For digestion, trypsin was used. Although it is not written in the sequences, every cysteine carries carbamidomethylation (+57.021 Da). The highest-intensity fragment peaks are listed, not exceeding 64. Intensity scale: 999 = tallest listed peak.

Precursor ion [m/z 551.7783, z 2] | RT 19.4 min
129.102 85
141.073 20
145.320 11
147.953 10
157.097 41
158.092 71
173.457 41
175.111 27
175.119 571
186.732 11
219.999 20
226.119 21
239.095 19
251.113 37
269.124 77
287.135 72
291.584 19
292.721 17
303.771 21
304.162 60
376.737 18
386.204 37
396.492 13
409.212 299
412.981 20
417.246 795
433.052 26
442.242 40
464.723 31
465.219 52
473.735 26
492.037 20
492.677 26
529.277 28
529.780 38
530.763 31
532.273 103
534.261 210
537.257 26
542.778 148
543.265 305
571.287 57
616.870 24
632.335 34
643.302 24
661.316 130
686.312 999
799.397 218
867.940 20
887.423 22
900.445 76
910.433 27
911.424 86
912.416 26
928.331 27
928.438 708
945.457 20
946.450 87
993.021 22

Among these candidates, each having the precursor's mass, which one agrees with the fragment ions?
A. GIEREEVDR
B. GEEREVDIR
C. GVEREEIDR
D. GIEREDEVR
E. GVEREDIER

Choice E, GVEREDIER. Counting the matched b and y ions gives 3 for A, 3 for B, 11 for C, 3 for D and 14 for E.

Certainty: very high, 99%
Interpreted peaks: {"a2+": 129.10, "b2+": 157.10, "y1-NH3+": 158.09, "y1+": 175.12, "y2-NH3+": 287.14, "y2+": 304.16, "y6++": 409.21, "y3+": 417.25, "b4+": 442.24, "b8++": 464.72, "y7-NH3++": 465.22, "y7++": 473.74, "y4+": 532.27, "prec-H2O++": 542.78, "prec-NH3++": 543.27, "b5+": 571.29, "y5-H2O+": 643.30, "y5+": 661.32, "b6+": 686.31, "b7+": 799.40, "a8+": 900.45, "b8-H2O+": 910.43, "b8+": 928.44}